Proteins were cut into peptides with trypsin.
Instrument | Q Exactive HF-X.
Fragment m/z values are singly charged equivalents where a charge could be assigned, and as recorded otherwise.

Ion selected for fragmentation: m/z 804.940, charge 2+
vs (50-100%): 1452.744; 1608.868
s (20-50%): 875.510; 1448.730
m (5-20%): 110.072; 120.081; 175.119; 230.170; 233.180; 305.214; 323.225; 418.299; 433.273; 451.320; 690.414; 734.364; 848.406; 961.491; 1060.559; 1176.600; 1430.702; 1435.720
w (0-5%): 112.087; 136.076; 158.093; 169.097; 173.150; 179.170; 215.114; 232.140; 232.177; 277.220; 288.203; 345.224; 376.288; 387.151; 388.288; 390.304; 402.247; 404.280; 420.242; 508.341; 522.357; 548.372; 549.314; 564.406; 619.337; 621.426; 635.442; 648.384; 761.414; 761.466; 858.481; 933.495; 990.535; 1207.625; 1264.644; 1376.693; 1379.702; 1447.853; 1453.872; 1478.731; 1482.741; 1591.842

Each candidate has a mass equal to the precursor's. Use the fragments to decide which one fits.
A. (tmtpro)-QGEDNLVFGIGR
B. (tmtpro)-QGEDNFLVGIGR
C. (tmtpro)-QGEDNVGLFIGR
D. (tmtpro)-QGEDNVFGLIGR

A. A count of matched b and y ions gives 18 for A, 14 for B, 12 for C and 12 for D.

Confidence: firm
Matched peaks: 112.087 is immonium R-NH3; 120.081 is immonium F; 158.093 is y1-NH3; 175.119 is y1; 215.114 is y2-NH3; 232.140 is y2; 305.214 is tag ion; 345.224 is y3; 402.247 is y4; 433.273 is b1; 549.314 is y5; 619.337 is b3; 648.384 is y6; 734.364 is b4; 761.466 is y7; 848.406 is b5; 858.481 is y8-NH3; 875.510 is y8; 933.495 is a6; 961.491 is b6; 990.535 is y9; 1060.559 is b7; 1176.600 is y11; 1207.625 is b8; 1264.644 is b9; 1608.868 is p